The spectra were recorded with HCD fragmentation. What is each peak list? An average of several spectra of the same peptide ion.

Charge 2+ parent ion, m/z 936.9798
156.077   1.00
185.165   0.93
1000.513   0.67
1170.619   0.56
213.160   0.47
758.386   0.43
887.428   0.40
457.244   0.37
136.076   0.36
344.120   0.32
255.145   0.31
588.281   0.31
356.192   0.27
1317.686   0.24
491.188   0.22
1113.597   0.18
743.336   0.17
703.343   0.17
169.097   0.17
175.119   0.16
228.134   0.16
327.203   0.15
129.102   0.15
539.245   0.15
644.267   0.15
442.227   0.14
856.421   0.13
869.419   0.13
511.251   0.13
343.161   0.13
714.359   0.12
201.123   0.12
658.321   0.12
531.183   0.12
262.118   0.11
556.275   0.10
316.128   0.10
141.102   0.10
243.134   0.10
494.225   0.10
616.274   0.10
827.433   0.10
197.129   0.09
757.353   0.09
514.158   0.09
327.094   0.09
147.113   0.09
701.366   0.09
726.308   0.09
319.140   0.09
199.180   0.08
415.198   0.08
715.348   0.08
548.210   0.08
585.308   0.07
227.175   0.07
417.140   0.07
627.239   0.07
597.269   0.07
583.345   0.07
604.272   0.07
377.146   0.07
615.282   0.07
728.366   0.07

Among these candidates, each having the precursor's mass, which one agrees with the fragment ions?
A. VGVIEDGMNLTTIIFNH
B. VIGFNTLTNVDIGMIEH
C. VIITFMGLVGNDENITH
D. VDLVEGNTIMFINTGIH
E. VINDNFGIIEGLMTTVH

E, peptide VINDNFGIIEGLMTTVH.

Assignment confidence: 0.99
Assignments:
- 156.077: y1
- 185.165: a2
- 199.180: internal-II-CO
- 201.123: internal-TV
- 213.160: b2
- 227.175: internal-II
- 228.134: internal-IN
- 243.134: internal-IE
- 255.145: y2
- 262.118: internal-NF
- 319.140: internal-NFG
- 327.203: b3
- 343.161: internal-IND
- 344.120: internal-NDN
- 356.192: y3
- 377.146: internal-DNF
- 442.227: b4
- 457.244: y4
- 491.188: internal-NDNF
- 539.245: b5-NH3
- 556.275: b5
- 588.281: y5
- 701.366: y6
- 703.343: b6
- 743.336: b7-NH3
- 758.386: y7
- 856.421: b8-NH3
- 869.419: y8-H2O
- 887.428: y8
- 1000.513: y9
- 1113.597: y10
- 1170.619: y11
- 1317.686: y12